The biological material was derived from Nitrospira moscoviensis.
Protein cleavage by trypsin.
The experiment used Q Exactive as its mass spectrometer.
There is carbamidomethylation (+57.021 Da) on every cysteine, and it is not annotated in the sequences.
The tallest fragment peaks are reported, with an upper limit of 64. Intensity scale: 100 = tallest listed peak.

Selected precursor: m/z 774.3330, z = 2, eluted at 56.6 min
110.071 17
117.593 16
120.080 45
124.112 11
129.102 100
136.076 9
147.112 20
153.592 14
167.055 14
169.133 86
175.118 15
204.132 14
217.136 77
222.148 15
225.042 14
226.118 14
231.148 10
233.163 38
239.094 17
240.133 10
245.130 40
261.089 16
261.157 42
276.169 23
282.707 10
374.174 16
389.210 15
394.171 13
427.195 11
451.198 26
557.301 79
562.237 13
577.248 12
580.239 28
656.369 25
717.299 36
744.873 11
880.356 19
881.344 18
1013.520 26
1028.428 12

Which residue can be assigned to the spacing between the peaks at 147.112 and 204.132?
The peaks are 57.020 apart, matching glycine (G) with residue mass 57.021.

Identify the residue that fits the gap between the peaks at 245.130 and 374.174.
The separation is 129.044, consistent with glutamate (E) at residue mass 129.043.

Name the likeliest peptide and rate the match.
LMEFFYHESCGK
Est. probability: 99%
Other candidates: n/a

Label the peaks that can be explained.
{"110.071": "immonium H", "120.080": "immonium F", "129.102": "y1-H2O", "136.076": "immonium Y", "147.112": "y1", "204.132": "y2", "217.136": "a2", "245.130": "b2", "374.174": "b3", "451.198": "y4", "562.237": "y5-H2O", "580.239": "y5", "717.299": "y6", "880.356": "y7"}
Probably mixed in: LFFKEDIVPAGANK/2 at m/z 774.92, with b2 261.157, y4 389.210, y6 557.301, y7 656.369, y10 1013.520